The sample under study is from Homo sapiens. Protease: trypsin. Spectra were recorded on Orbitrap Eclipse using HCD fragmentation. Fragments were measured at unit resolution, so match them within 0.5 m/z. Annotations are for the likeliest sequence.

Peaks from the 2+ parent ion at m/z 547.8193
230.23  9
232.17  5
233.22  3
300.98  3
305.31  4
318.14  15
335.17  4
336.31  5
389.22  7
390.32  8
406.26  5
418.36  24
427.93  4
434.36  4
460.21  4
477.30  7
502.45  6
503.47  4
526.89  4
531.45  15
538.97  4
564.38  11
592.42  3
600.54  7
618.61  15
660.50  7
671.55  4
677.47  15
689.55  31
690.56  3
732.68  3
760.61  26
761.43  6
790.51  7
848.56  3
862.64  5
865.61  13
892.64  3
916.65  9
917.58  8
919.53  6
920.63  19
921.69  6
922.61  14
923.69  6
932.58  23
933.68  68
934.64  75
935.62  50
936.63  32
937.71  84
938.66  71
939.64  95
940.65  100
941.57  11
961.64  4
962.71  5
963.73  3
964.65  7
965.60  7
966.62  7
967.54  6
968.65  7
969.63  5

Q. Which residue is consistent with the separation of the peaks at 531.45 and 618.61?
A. That is a gap of 87.16, so it matches serine (S) (residue mass 87.03).

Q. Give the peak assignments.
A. y2 at 335.17 | y3 at 406.26 | y4 at 477.30 | y5 at 564.38 | y6 at 677.47 | b1 at 418.36 | b2 at 531.45 | b3 at 618.61 | b4 at 689.55 | b5 at 760.61 | b6 at 920.63 | y2-NH3 at 318.14 | y3-NH3 at 389.22 | y6-NH3 at 660.50 | b3-H2O at 600.54 | b4-H2O at 671.55 | a1 at 390.32 | a6 at 892.64 | precursor-H2O++ at 538.97 | b4 M+1 at 690.56 | b5 M+1 at 761.43 | b6 M+1 at 921.69

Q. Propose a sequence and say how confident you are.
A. {"(tmtpro)-LLSAAC(cam)R": 0.99}

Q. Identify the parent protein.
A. UDP-GlcNAc:betaGal beta-1,3-N-acetylglucosaminyltransferase 8 (B3GNT8, Q7Z7M8), residues 119 to 125; it is shared, with other genes numbering 1.

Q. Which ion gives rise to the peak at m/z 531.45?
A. That peak, m/z 531.45, is b2: the first 2 residues (LL), charge 1+.

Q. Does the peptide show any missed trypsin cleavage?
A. None were missed.

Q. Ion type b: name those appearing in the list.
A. b1, b2, b3, b4, b5 and b6.